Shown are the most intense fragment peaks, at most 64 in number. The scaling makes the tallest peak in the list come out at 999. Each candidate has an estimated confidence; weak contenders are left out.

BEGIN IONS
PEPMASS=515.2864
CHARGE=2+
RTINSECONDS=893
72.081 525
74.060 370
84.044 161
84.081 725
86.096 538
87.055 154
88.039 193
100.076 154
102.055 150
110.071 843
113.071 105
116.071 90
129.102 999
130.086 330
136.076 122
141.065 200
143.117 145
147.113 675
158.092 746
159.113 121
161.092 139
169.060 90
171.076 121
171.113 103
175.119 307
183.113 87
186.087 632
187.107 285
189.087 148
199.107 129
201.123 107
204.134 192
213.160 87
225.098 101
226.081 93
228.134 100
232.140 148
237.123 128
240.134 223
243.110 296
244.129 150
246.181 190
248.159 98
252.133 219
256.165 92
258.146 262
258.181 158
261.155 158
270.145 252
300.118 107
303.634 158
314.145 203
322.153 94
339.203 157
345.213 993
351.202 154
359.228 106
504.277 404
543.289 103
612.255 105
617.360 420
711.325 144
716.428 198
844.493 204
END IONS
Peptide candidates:
1) NAGAVIGK(cm)GGK - 75%
Precursor neutral mass: 1028.558 Da
Annotation:
- 147.113: y1
- 204.134: y2
- 261.155: y3
- 504.277: y5
- 617.360: y6
- 716.428: y7
- 844.493: y9
- 186.087: b2
- 243.110: b3
- 314.145: b4
- 129.102: y1-H2O
- 130.086: y1-NH3
- 187.107: y2-NH3
- 244.129: y3-NH3
- 169.060: b2-NH3
- 225.098: b3-H2O
- 226.081: b3-NH3
- 87.055: a1
- 158.092: a2
- 228.134: int GAV
- 72.081: V immonium
- 84.081: K-NH3 immonium
- 86.096: L/I immonium

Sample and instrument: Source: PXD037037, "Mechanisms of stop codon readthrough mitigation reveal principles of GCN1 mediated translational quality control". The study's record names Caenorhabditis elegans and Homo sapiens. Enzymatic digestion was performed using trypsin. Acquisition details: instrument Q Exactive HF, fragmentation HCD.